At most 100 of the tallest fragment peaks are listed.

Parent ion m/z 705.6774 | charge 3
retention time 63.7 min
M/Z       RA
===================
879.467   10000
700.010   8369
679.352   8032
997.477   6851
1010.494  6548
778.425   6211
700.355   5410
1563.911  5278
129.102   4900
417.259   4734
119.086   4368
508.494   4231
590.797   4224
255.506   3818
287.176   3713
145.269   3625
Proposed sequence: EDGEKTFVAQMTVFDKNR
Chance of being right: 90%
Molecular formula: C91H143N25O31S; Precursor error: +0.1 ppm; Explained intensity: 49%; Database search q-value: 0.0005; Species: Homo sapiens; Measured neutral mass: 2114.010 Da; Order not fixed by the main ion series: E1-Q10, F14-D15, K16-R18
Peak identities: 417.26: y3 | 679.35: y5 | 700.01: prec-NH3+++ | 778.43: y6 | 879.47: y7 | 1010.49: y8

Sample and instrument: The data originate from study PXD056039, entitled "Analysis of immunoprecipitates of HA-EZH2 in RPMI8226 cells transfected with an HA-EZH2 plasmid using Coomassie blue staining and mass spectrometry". Source organism: Homo sapiens. Anti-HA immunoprecipitation from HA-EZH2-transfected RPMI8226 cells; SDS-PAGE, Coomassie-stained bands excised, reduced/alkylated, trypsin digested; nano-LC-MS/MS on LTQ Orbitrap with 1100 HPLC. Sample details: strain: RPMI8226; material: myeloma cell line immunoprecipitate; genotype: transfected with HA-EZH2 plasmid; treatment: anti-HA immunoprecipitation (bait HA-EZH2); extract: anti-HA immunoprecipitate, SDS-PAGE gel band, trypsin digest. Enzyme: trypsin. For these measurements the instrument was LTQ Orbitrap and fragmentation was done by HCD.